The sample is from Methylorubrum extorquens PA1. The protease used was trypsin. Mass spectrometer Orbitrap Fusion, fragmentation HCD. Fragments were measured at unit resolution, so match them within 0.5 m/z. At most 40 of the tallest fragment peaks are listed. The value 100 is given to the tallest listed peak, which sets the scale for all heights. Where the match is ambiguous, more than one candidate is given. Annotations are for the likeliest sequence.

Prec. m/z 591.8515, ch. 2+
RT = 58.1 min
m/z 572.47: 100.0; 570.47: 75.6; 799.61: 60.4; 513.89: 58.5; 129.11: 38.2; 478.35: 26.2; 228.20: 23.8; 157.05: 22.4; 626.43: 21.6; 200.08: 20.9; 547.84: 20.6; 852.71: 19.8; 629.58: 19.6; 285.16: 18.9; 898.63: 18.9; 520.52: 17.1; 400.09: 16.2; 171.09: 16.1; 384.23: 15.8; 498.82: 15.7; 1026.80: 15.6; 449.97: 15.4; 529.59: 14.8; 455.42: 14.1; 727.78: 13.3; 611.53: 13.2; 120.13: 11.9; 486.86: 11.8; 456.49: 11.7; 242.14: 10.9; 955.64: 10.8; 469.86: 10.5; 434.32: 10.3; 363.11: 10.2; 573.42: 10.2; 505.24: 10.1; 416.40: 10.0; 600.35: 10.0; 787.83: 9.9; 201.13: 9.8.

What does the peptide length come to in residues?
11 residues long.

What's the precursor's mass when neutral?
Take the m/z, subtract 1.00728, multiply what remains by 2, and you get 1181.688 Da.

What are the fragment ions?
572.47 y5
799.61 y7 +NI
898.63 y8 +V
449.97 y8(2+)
955.64 y9 +G
478.35 y9(2+)
1026.80 y10 +A
513.89 y10(2+)
157.05 b1 +(carb)-I
228.20 b2 +A
285.16 b3 +G
384.23 b4 +V
611.53 b6 +NI
129.11 a1
200.08 a2
573.42 y5+i

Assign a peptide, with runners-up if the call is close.
(carb)-IAGVNIPTAKR
Confidence in the match: 0.85
Runners-up: other (confidence 0.15)

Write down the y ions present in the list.
y5, y7, y8, y9 and y10.